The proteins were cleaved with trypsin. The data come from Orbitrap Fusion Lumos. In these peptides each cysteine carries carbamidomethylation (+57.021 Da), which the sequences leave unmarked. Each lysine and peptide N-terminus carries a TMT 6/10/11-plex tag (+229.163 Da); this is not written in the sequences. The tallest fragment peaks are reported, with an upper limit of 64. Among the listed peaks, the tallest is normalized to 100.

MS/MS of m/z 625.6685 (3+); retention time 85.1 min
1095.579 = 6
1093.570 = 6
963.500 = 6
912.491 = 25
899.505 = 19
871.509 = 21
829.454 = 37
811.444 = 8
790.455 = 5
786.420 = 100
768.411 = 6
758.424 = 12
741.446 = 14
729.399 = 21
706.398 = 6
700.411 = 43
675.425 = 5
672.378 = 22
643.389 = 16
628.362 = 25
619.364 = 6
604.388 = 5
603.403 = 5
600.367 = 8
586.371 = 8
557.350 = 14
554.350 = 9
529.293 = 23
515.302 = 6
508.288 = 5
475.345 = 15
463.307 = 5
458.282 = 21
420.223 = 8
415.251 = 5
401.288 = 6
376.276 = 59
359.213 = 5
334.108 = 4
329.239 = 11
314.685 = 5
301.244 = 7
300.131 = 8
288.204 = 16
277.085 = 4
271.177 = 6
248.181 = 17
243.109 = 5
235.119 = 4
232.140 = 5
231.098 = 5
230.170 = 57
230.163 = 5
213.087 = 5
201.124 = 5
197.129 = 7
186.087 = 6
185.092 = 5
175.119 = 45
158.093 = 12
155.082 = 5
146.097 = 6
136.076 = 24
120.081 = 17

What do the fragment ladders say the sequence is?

Precursor record: m/z 625.6685 | charge 3+ | neutral mass 1873.984 Da.

y-ion ladder, read starting at the C-terminus, from H2O plus a proton (19.018):
y1 175.119: +156.101 = R
y2 288.204: +113.085 = L/I
y3 401.288: +113.084 = L/I
y5 586.371: +185.083 = a gap (could be A + N, or G + Q, in either order)
y6 643.389: +57.018 = G
y7 700.411: +57.022 = G
y8 829.454: +129.043 = E
Between the last y ion and the whole peptide (MH+): 1045.54 = an unassigned stretch

From the N-terminus, the b series, with one proton (1.007) as its origin:
b1 329.239: +328.232 = V with the terminal +229.16
b2 458.282: +129.043 = E
b3 557.350: +99.068 = V
b4 672.378: +115.028 = D
b5 729.399: +57.021 = G
b6 786.420: +57.021 = G
b7 899.505: +113.085 = L/I

From b 899.505, y 829.454 and the neutral mass: 147.04 = M(+15.99)

Reading, N- to C-terminus: VEVDGGLM(ox)EGG(185.083 Da)LLR (unresolved stretches are given as masses). Read L as L or I.

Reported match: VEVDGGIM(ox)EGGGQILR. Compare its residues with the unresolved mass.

Gap 185.083 -> GQ (185.080)
The whole peptide comes to 1873.977 Da, against 1873.984 measured.

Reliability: firm
Peaks accounted for:
m/z 175.119: y1
m/z 288.204: y2
m/z 401.288: y3
m/z 586.371: y5
m/z 643.389: y6
m/z 700.411: y7
m/z 829.454: y8
m/z 329.239: b1
m/z 458.282: b2
m/z 557.350: b3
m/z 672.378: b4
m/z 729.399: b5
m/z 786.420: b6
m/z 899.505: b7
m/z 158.093: y1-17
m/z 271.177: y2-17
m/z 811.444: y8-18
m/z 912.491: y9-64
m/z 768.411: b6-18
m/z 301.244: a1
m/z 758.424: a6
m/z 871.509: a7
m/z 186.087: int. GQ
m/z 243.109: int. GGQ
m/z 277.085: int. M(ox)E
m/z 300.131: int. GGGQ
m/z 334.108: int. M(ox)EG
m/z 230.170: whole tag
Looks chimeric with: GQNVLLTENAEVK (3+, m/z 625.03): y1 376.276, b2 415.251, y2 475.345, b3 529.293, y3 604.388, b4 628.362, y4 675.425, b5 741.446